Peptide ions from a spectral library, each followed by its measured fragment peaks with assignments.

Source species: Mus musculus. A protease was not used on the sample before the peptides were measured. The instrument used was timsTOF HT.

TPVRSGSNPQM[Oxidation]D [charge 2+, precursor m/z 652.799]
217.080: 41 = y2-CH4SO+
226.117: 35 = internal PQ
263.068: 30 = y2-H2O+
264.051: 22
281.078: 307 = y2+
283.075: 19
298.174: 30 = b3+
373.153: 97 = internal PQM[Oxidation]
391.129: 31 = y3-H2O+
392.115: 49 = y3-NH3+
400.206: 46 = b8++
406.722: 24
407.155: 22
409.138: 59 = y3+
425.165: 43
439.733: 20 = b9-H2O++
442.194: 80 = y4-CH4SO+
448.734: 86 = b9++
454.278: 101 = b4+
457.247: 215
462.239: 20
462.741: 21
471.157: 81
488.181: 54 = y4-H2O+
489.166: 167 = y4-NH3+
498.764: 102
503.757: 45 = b10-H2O++
504.251: 101 = b10-NH3++
506.192: 780 = y4+
508.191: 44
512.762: 293 = b10++
535.756: 29
541.308: 51 = b5+
545.773: 29
554.280: 41
568.763: 18
569.257: 21
577.276: 70 = b11-H2O++
577.771: 121 = b11-NH3++
586.281: 291 = b11++
598.331: 61 = b6+
602.275: 80 = y11++
612.286: 105
620.237: 66 = y5+
620.801: 308 = parent-CH4SO++
626.766: 19
635.280: 44
635.779: 65
643.793: 80 = parent-H2O++
644.288: 228 = parent-NH3++
685.367: 149 = b7+
698.363: 32
702.390: 21
707.265: 19 = y6+
755.384: 37
771.413: 71 = a8+
781.398: 43 = b8-H2O+
782.382: 92 = b8-NH3+
799.407: 999 = b8+
851.324: 24 = y8+
896.458: 27 = b9+
996.527: 38 = a10+
1007.419: 47 = y9+
1024.517: 277 = b10+
ID confidence: firm, 99%

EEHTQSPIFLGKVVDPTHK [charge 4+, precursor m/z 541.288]
233.166: 69
248.151: 60
253.452: 113
255.113: 57
268.164: 58
282.119: 54
295.119: 66
313.034: 48
321.627: 49
330.122: 79
334.124: 50
340.651: 52
352.663: 55
354.174: 53
378.144: 70 = b3-H2O+
382.681: 53
394.898: 58
396.169: 251 = b7-H2O++
396.181: 79
405.176: 196 = b7++
462.772: 48
463.727: 52
472.741: 79
472.956: 49
482.272: 472 = y4+
484.617: 76
490.781: 197 = y9++
490.790: 78
494.087: 49
497.204: 80 = b4+
529.312: 50
545.339: 60
547.320: 170 = y10++
547.826: 191 = y10++ M+1
557.306: 55
583.943: 48
597.302: 214 = y5+
597.322: 62
607.247: 171 = b5-H2O+
608.258: 64
611.846: 109 = y11-H2O++
611.871: 68
620.858: 999 = y11++
621.852: 75
625.252: 114 = b5+
676.264: 187
677.394: 54 = y12++
677.407: 66
677.904: 110
694.279: 270 = b6-H2O+
694.295: 50
695.262: 55 = b6-NH3+
696.369: 202 = y6+
712.289: 600 = b6+
713.284: 98
726.429: 167
759.445: 96
769.438: 52 = y14++
771.444: 58
795.437: 312 = y7+
922.415: 79
922.432: 50 = b8+
980.551: 64 = y9+
981.548: 83
ID confidence: firm, 99%